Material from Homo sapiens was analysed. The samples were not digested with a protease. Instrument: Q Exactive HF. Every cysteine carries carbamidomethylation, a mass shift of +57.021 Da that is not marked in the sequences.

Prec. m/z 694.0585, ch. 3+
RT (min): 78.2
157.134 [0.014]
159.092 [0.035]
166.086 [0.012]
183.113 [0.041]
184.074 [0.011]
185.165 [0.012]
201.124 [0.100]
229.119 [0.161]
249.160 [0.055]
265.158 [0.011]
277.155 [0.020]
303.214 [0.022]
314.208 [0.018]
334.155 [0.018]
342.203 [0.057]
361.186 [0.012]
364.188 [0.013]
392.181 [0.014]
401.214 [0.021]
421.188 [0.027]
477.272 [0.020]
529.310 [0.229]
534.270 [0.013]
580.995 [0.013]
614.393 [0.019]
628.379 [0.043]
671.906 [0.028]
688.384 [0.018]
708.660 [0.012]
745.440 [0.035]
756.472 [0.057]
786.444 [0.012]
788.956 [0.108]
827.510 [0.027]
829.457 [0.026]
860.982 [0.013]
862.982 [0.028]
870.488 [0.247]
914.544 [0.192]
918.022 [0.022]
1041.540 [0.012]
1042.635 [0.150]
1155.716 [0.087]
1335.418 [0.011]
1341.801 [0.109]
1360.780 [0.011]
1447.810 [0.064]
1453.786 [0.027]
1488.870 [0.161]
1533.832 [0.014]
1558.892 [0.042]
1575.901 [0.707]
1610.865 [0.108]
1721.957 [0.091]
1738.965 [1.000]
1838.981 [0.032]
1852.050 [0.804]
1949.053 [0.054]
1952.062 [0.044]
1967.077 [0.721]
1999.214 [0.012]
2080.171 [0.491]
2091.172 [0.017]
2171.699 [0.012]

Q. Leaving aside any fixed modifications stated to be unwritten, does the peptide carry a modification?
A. Modifications to report: none.

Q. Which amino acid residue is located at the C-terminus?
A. Residue: lysine (K).

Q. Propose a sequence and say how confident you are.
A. LDIYSFWLKSAKVPERK
Probability: 0.99

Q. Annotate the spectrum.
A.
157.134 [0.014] ?
159.092 [0.035] W immonium
166.086 [0.012] ?
183.113 [0.041] ?
184.074 [0.011] ?
185.165 [0.012] ?
201.124 [0.100] a2
229.119 [0.161] b2
249.160 [0.055] internal IY-CO
265.158 [0.011] y4++
277.155 [0.020] internal IY
303.214 [0.022] y2
314.208 [0.018] a3
334.155 [0.018] internal FW
342.203 [0.057] b3
361.186 [0.012] ?
364.188 [0.013] internal IYS
392.181 [0.014] internal DIY
401.214 [0.021] ?
421.188 [0.027] internal SFW
477.272 [0.020] ?
529.310 [0.229] y4
534.270 [0.013] internal SFWL
580.995 [0.013] ?
614.393 [0.019] ?
628.379 [0.043] y5
671.906 [0.028] ?
688.384 [0.018] precursor-NH3+++
708.660 [0.012] ?
745.440 [0.035] ?
756.472 [0.057] y6
786.444 [0.012] ?
788.956 [0.108] ?
827.510 [0.027] y7
829.457 [0.026] ?
860.982 [0.013] y14-H2O++
862.982 [0.028] ?
870.488 [0.247] ?
914.544 [0.192] y8
918.022 [0.022] y15-NH3++
1041.540 [0.012] ?
1042.635 [0.150] y9
1155.716 [0.087] y10
1335.418 [0.011] ?
1341.801 [0.109] y11
1360.780 [0.011] ?
1447.810 [0.064] ?
1453.786 [0.027] ?
1488.870 [0.161] y12
1533.832 [0.014] ?
1558.892 [0.042] ?
1575.901 [0.707] y13
1610.865 [0.108] ?
1721.957 [0.091] ?
1738.965 [1.000] y14
1838.981 [0.032] ?
1852.050 [0.804] y15
1949.053 [0.054] y16-H2O
1952.062 [0.044] ?
1967.077 [0.721] y16
1999.214 [0.012] ?
2080.171 [0.491] precursor
2091.172 [0.017] ?
2171.699 [0.012] ?

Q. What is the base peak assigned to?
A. The ion observed at m/z 1738.965 is y14. It represents the last 14 residues (YSFWLKSAKVPERK), charge 1+.

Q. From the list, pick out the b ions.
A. b2 and b3.